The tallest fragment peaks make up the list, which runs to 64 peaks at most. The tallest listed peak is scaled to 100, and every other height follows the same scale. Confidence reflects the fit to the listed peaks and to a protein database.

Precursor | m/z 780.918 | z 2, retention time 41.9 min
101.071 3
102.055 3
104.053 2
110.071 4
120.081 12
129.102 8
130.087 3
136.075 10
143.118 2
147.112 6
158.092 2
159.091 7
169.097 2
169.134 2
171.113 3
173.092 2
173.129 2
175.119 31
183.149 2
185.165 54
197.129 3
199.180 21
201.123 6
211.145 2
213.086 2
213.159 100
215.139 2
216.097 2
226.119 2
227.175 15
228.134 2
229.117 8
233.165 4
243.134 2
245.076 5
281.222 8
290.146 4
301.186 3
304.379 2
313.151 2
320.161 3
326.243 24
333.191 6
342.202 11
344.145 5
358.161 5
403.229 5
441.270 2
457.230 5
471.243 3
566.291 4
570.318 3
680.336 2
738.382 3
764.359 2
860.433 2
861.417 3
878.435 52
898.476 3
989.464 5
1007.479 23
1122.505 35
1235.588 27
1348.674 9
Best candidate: VLILDEPTNYLDR (prob. 99%)
Theoretical neutral mass: 1559.8195 Da; Intensity explained: 79%; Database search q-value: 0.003; Measured neutral mass: 1559.821 Da; Peptide ends: one end was not made by the enzyme; Residues whose order the peaks leave open: V1-L2, P7-T8
Peak annotations: 213.159 b2+; 185.165 a2+; 878.435 y7+; 1122.505 y9+; 175.119 y1+; 1235.588 y10+; 326.243 b3+; 1007.479 y8+; 199.180 internal-LI-CO; 227.175 internal-LI; 342.202 internal-ILD; 136.075 imm Y; 1348.674 y11+; 229.117 internal-LD; 201.123 internal-LD-CO; 403.229 y3+; 989.464 y8-H2O+; 358.161 internal-LDE; 245.076 internal-DE; 290.146 y2+; 566.291 y4+; 861.417 y7-NH3+; 471.243 internal-ILDE; 102.055 imm E; 680.336 y5+; 764.359 y6-NH3+; 158.092 y1-NH3+; 216.097 internal-TN; 860.433 y7-H2O+; 313.151 internal-PTN

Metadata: The biological source of the sample is Prorocentrum donghaiense. Sample details: material: cells (field phytoplankton); setting: coastal sea, dinoflagellate bloom area; extract: tryptic peptides, high-pH reversed-phase fraction. The peptides result from digestion with trypsin. Fragmentation was carried out by HCD, with Q Exactive HF as the instrument.